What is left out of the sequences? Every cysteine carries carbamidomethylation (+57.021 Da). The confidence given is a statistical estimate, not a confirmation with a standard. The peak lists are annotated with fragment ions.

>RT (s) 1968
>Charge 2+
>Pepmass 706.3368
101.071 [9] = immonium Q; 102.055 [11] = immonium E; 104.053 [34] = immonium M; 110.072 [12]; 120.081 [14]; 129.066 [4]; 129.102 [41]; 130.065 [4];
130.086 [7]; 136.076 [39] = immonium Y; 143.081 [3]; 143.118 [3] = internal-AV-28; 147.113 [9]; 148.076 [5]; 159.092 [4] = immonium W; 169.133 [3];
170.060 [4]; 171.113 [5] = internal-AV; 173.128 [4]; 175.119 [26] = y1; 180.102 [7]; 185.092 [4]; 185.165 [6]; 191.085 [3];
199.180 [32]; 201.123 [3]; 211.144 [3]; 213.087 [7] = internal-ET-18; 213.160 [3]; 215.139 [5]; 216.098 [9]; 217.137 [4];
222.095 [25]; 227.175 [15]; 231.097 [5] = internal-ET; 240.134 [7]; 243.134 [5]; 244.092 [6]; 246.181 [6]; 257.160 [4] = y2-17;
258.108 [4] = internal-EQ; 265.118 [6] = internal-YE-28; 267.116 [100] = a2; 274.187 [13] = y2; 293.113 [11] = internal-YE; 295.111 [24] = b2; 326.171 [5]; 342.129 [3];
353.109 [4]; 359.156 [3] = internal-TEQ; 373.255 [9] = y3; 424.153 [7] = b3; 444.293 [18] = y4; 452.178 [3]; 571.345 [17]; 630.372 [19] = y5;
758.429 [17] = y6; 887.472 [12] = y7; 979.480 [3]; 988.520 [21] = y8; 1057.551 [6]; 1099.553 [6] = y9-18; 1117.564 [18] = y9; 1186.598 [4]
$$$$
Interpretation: MYETEQWAVVR, 99%
Intensity explained: 59% | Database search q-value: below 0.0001 | Protein: Exported protein (VSAL_I2192, B6EIK7) | Protein positions: 281-291 | Species: Aliivibrio salmonicida | Precursor neutral mass: 1410.659 Da

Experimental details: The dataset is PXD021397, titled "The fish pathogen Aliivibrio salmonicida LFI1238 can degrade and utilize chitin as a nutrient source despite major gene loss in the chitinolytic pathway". Biological source: Aliivibrio salmonicida LFI1238. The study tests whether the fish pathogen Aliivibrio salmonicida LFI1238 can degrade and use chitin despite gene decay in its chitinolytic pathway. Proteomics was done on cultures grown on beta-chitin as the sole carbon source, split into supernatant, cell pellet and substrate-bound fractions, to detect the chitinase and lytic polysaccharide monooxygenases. Peptides were produced with trypsin as the protease. Recorded with HCD fragmentation (instrument: Q Exactive).